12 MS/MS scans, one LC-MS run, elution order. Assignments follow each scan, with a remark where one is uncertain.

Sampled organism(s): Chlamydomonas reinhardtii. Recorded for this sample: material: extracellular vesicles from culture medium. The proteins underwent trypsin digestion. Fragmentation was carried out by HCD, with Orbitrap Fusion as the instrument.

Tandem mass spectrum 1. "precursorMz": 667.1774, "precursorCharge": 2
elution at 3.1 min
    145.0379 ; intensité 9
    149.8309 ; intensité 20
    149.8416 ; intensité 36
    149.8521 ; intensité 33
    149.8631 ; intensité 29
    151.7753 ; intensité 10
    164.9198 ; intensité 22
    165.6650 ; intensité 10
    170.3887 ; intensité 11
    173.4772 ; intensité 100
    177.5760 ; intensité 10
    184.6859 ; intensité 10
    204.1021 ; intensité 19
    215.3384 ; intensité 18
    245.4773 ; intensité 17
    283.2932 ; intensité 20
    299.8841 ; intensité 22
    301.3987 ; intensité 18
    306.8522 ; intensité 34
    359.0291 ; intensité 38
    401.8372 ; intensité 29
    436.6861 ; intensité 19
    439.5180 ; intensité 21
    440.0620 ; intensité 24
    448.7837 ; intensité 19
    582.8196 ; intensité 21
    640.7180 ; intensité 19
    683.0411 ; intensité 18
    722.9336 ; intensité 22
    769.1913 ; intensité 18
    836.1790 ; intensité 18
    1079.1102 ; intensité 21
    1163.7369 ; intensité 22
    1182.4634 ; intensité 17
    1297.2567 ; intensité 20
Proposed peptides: no confident match

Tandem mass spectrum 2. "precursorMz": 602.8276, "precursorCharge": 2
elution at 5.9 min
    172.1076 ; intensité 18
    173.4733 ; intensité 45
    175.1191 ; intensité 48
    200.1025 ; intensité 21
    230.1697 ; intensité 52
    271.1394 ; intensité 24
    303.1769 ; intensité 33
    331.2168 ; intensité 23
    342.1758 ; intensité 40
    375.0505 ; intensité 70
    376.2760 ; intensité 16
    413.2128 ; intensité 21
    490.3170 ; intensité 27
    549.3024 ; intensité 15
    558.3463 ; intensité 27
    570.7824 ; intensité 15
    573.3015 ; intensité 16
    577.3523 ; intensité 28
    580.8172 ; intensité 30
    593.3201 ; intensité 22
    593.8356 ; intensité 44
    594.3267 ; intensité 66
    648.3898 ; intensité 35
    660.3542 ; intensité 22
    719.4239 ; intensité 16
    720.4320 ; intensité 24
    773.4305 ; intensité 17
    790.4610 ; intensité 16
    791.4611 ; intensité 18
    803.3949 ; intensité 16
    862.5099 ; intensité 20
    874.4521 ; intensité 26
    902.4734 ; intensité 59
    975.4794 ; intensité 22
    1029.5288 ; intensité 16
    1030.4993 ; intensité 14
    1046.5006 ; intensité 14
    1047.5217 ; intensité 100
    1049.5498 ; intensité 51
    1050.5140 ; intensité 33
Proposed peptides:
#1 (tmt)-TAGVTGGEQR | 80%
Fragment matches: {"175.1191": "y1", "230.1697": "cleaved tag", "303.1769": "y2", "331.2168": "b1", "558.3463": "b4", "773.4305": "b7", "803.3949": "y8", "874.4521": "y9", "902.4734": "b8"}

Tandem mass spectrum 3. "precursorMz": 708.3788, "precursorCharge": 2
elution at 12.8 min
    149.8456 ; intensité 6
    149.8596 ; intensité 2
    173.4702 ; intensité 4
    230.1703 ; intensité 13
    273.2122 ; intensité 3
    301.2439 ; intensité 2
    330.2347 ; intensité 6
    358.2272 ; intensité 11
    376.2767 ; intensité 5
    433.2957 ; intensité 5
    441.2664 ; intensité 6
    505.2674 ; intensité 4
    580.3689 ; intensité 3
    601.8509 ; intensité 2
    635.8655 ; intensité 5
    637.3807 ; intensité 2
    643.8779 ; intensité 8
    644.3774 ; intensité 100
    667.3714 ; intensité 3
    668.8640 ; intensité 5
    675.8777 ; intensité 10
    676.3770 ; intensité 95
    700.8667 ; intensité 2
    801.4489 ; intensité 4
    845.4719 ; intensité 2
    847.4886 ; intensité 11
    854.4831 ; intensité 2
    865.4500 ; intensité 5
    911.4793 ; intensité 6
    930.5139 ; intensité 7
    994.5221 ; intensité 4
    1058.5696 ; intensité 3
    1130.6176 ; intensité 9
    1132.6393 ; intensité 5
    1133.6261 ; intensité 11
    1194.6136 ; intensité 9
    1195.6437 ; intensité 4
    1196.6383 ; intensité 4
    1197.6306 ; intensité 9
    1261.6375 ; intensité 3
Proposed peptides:
#1 (tmt)-QM(ox)PSM(ox)FGK(tmt) | 60%
Fragment matches: {"230.1703": "cleaved tag", "330.2347": "a1", "358.2272": "b1", "376.2767": "y1", "433.2957": "y2", "441.2664": "b2-CH4SO", "505.2674": "b2", "580.3689": "y3", "676.3770": "precursor-CH4SO++", "847.4886": "y6-CH4SO", "911.4793": "y6", "994.5221": "y7-CH4SO"}

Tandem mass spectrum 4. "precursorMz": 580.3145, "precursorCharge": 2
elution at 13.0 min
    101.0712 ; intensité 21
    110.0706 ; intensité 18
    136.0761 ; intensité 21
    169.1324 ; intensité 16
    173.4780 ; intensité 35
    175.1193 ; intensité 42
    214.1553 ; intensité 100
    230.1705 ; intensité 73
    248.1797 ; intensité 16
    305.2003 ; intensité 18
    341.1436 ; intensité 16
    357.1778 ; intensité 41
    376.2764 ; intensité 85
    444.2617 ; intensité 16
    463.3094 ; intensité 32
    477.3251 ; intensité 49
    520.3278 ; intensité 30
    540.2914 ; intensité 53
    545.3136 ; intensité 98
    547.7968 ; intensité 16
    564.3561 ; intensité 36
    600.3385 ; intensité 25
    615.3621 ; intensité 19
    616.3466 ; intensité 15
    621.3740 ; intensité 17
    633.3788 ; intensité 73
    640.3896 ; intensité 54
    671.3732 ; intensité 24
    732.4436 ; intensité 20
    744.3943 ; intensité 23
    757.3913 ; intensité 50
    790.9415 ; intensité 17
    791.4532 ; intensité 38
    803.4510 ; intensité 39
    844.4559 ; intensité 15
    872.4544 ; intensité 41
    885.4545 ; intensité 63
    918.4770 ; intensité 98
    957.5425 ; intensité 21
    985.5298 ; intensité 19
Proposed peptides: unassigned

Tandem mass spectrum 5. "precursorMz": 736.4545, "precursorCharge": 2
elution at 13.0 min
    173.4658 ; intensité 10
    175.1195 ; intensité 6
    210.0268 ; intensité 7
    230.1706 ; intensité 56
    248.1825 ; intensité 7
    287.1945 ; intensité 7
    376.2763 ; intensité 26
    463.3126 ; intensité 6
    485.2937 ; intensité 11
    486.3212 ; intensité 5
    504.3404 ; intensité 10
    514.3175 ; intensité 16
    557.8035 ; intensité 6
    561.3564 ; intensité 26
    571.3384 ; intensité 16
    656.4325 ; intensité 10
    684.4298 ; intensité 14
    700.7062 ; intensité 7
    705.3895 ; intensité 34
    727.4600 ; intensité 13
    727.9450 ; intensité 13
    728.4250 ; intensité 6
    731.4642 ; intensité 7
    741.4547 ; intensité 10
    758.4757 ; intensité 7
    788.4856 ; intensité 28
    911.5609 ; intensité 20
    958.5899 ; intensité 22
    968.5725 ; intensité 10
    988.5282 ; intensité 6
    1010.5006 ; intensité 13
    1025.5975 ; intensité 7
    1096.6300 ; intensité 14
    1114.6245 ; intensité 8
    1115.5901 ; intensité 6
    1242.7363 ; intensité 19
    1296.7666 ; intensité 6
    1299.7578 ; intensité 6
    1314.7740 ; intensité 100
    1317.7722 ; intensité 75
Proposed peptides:
#1 (tmt)-VAVANGLGNAK(tmt) | 70%
Fragment matches: {"230.1706": "cleaved tag", "376.2763": "y1", "561.3564": "y3", "656.4325": "a5", "684.4298": "b5", "727.4600": "precursor-H2O++", "727.9450": "precursor-NH3++", "731.4642": "y5", "741.4547": "b6", "788.4856": "y6", "911.5609": "b8", "1025.5975": "b9", "1096.6300": "b10"}

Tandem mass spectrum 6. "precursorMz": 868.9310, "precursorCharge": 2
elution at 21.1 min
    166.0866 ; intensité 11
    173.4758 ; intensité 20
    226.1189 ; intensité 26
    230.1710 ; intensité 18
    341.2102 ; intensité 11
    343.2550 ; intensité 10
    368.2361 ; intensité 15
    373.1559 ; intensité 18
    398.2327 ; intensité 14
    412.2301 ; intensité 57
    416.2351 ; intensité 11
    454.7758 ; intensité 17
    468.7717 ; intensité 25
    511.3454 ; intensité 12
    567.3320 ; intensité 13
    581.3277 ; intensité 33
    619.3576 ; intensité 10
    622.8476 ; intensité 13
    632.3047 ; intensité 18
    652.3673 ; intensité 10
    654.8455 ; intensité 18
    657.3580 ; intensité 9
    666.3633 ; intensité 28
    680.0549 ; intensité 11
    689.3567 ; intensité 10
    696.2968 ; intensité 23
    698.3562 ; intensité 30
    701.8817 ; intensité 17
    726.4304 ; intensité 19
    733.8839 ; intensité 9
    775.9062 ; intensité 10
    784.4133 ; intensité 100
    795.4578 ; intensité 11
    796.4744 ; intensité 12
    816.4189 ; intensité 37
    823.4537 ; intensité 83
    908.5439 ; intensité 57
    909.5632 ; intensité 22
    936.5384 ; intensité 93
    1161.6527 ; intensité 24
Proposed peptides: none found

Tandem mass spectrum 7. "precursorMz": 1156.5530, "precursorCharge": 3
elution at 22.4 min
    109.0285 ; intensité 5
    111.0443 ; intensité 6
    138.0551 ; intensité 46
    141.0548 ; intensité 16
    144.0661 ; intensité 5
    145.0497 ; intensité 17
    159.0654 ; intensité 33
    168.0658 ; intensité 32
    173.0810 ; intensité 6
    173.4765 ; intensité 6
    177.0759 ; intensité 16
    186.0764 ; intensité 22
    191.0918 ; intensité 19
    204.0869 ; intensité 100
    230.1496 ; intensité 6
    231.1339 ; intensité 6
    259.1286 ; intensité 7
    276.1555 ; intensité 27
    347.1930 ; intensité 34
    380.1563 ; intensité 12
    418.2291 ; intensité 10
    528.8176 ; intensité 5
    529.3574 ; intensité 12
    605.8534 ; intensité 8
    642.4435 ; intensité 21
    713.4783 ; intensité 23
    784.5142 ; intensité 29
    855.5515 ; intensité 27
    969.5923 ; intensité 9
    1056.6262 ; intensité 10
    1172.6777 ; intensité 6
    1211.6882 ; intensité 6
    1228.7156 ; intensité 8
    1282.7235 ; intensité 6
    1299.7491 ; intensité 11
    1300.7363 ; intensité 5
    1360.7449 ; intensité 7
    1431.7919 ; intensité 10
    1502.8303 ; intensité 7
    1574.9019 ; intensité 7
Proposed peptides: unassigned

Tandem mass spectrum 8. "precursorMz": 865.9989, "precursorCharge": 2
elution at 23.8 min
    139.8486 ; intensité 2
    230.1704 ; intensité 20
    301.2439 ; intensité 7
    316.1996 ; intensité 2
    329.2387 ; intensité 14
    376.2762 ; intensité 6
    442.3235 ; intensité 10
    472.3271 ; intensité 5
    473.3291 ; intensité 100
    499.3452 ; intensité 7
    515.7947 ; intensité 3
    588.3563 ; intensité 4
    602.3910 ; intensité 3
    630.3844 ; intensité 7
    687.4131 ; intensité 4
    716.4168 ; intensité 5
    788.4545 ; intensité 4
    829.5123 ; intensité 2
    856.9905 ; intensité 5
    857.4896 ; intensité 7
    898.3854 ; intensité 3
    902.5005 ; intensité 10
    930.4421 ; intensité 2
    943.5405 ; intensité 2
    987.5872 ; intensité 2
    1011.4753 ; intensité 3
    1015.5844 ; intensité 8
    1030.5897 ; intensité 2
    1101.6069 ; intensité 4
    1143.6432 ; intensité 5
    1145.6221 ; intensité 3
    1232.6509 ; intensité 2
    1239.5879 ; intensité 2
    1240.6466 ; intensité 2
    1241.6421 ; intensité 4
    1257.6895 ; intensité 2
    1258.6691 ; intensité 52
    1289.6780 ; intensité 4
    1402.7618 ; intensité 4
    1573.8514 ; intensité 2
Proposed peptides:
#1 (tmt)-VLGMGTNIQDPK(tmt) | 99%
Elemental formula: C70[13C]8H133N17[15N]2O22S | Bond coverage: 11 of 11 | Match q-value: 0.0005 | Order taken from the database: none
Fragment matches: {"230.1704": "cleaved tag", "301.2439": "a1", "329.2387": "b1", "376.2762": "y1", "442.3235": "b2", "473.3291": "y2", "499.3452": "b3", "588.3563": "y3", "602.3910": "a4", "630.3844": "b4", "687.4131": "b5", "716.4168": "y4", "788.4545": "b6", "856.9905": "precursor-H2O++", "857.4896": "precursor-NH3++", "902.5005": "b7", "943.5405": "y6", "987.5872": "a8", "1015.5844": "b8", "1101.6069": "y8", "1143.6432": "b9", "1232.6509": "y9", "1240.6466": "b10-H2O", "1241.6421": "b10-NH3", "1258.6691": "b10", "1289.6780": "y10", "1402.7618": "y11"}

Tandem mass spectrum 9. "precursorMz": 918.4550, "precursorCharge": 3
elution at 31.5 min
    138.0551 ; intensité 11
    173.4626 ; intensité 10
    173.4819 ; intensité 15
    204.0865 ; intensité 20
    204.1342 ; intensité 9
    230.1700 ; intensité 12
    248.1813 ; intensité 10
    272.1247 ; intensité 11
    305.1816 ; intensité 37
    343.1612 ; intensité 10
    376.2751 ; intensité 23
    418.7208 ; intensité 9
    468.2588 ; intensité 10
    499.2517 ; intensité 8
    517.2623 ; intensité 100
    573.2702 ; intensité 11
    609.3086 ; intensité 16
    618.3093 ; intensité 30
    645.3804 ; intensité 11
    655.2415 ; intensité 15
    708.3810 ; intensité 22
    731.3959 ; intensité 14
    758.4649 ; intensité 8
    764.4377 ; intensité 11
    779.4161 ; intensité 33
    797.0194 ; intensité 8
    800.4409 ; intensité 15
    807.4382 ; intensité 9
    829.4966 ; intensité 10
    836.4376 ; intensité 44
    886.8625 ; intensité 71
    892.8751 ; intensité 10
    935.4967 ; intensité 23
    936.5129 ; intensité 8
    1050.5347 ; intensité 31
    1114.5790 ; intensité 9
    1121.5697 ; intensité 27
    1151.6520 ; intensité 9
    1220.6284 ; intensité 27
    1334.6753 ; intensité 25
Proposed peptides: none found

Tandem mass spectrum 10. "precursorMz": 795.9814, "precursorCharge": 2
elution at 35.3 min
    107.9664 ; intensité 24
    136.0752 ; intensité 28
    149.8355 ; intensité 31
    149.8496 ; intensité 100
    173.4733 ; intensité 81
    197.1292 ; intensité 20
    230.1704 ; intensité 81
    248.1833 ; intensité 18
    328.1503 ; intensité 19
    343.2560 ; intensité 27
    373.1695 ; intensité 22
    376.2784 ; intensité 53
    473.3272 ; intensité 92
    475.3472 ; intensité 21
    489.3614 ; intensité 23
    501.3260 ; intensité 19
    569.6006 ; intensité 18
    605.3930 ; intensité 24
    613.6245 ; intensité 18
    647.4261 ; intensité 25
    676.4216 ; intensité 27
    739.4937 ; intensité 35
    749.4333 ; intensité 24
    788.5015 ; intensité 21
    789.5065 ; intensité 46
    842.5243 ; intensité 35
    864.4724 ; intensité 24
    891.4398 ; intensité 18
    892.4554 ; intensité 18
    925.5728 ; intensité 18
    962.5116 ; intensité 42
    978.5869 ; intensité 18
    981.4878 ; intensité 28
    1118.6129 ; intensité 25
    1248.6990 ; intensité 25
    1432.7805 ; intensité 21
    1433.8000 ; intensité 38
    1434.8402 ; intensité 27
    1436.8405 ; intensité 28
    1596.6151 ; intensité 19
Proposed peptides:
#1 (tmt)-LSAILDEFPK(tmt) | 85%
Elemental formula: C69[13C]8H125N13[15N]2O20 | Bond coverage: 6 of 9 | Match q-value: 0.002 | Order taken from the database: S2-A3, E7-F8
Fragment matches: {"230.1704": "cleaved tag", "343.2560": "b1", "376.2784": "y1", "473.3272": "y2", "501.3260": "b3", "842.5243": "b6", "864.4724": "y5", "1248.6990": "y9"}

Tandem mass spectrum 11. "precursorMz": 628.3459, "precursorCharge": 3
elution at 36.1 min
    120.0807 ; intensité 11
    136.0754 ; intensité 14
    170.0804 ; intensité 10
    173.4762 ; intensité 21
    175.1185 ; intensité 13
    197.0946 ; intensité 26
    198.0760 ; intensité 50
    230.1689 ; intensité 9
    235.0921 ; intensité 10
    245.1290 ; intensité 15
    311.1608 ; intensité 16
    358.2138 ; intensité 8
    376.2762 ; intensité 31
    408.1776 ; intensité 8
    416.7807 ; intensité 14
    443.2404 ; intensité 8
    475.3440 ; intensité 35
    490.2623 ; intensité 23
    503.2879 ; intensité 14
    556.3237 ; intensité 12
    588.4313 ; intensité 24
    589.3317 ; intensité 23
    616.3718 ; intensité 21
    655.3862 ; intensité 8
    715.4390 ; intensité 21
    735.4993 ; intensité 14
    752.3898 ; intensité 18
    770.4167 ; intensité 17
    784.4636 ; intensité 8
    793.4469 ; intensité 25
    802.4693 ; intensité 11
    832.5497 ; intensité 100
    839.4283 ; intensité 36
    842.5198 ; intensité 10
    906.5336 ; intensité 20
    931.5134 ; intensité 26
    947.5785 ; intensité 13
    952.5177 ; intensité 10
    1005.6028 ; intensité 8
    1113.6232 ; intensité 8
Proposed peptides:
#1 (tmt)-IC(cam)LVSELSYVVTDR | 99%
Elemental formula: C80[13C]4H140N19[15N]O26S | Bond coverage: 10 of 13 | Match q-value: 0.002 | Order taken from the database: I1-C2, V11-D13
Fragment matches: {"136.0754": "Y immonium", "175.1185": "y1", "230.1689": "cleaved tag", "490.2623": "y4", "503.2879": "b2", "589.3317": "y5", "616.3718": "b3", "715.4390": "b4", "752.3898": "y6", "784.4636": "b5-H2O", "802.4693": "b5", "839.4283": "y7", "931.5134": "b6", "952.5177": "y8", "1113.6232": "b8-H2O"}

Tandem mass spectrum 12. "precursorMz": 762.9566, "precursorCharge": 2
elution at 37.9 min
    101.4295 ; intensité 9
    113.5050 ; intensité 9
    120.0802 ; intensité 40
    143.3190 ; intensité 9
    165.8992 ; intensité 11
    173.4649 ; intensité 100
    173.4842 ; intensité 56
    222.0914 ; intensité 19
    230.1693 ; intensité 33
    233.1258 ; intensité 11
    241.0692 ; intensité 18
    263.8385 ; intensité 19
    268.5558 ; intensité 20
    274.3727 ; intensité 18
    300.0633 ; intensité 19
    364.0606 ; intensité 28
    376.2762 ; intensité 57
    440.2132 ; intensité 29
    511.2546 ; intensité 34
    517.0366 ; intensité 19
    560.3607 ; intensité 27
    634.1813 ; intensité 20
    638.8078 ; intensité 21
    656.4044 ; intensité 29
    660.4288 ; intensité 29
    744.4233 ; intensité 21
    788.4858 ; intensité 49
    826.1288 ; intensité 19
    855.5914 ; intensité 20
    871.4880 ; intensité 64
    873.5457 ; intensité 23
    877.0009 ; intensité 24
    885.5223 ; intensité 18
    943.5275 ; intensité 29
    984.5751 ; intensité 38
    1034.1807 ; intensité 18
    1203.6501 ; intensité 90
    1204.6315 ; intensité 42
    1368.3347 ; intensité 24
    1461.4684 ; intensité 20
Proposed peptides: no peptide assigned